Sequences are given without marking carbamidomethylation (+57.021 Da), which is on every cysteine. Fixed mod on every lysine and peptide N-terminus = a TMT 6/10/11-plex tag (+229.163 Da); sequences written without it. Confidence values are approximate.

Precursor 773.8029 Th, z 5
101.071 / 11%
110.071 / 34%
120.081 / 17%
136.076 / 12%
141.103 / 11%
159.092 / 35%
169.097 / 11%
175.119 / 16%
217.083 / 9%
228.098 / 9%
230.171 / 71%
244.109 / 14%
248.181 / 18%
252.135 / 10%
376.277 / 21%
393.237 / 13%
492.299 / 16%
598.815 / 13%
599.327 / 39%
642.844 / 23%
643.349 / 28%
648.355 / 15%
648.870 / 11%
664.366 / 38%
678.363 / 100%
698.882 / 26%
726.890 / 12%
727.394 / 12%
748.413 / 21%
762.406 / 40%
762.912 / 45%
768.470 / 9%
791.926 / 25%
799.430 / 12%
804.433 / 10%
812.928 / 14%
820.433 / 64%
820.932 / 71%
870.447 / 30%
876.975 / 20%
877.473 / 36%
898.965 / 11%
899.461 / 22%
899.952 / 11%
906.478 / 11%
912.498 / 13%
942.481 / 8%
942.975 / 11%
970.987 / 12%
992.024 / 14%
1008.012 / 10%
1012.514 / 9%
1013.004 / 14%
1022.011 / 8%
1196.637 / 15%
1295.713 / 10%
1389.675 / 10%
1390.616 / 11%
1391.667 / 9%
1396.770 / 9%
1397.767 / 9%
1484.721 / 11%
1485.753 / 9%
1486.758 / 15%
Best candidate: YVLTGRYDSAPATDGSGTALGWTVAW[Oxidation]KNNYR (likely)
Precursor neutral mass: 3863.978 Da
Assignments: y1+ 175.12, y7+ 1196.64, y7++ 598.82, y8+ 1295.71, y8++ 648.36, y9+ 1396.77, y9++ 698.88, y10++ 791.93, y11++ 820.43, y12++ 876.98, y13++ 912.50, b1+ 393.24, b2+ 492.30, b8++ 599.33, b9++ 642.84, b10++ 678.36, b11++ 726.89, b12++ 762.41, b13++ 812.93, b14++ 870.45, b15++ 898.97, b16++ 942.48, b17++ 970.99, b18-H2O++ 1012.51, b18-NH3++ 1013.00, AP-CO internal 141.10, AP internal 169.10, TD internal 217.08, GW internal 244.11, immonium Y 136.08, immonium W 159.09, tag ion 230.17, b9++ iso1 643.35, b11++ iso1 727.39, b12++ iso1 762.91, y11++ iso1 820.93, y12++ iso1 877.47, b15++ iso1 899.46, b16++ iso1 942.98, y9+ iso1 1397.77

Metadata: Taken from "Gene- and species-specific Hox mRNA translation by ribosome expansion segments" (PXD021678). The sample was prepared from Mus musculus. The study asks how a stem-loop in the 5' UTR of mouse Hoxa9 mRNA recruits ribosomes through rRNA expansion segment ES9S. RNA-protein complexes were pulled down with 4xS1m-aptamer fusion RNAs (Hoxa9 elements P3 and P4 in C3H/10T1/2 cell lysate; Hoxa9 IRES180 and an unrelated viral IRES in E11.5 embryo lysate) against an aptamer-only control, and quantified by TMT 6plex. Recorded for this sample: strain: C3H/10T1/2; material: cell lysate; extract: 4xS1m aptamer RNA pulldown, RNase A eluate. Proteins were proteolysed with trypsin. Instrument: LTQ Orbitrap Elite, HCD.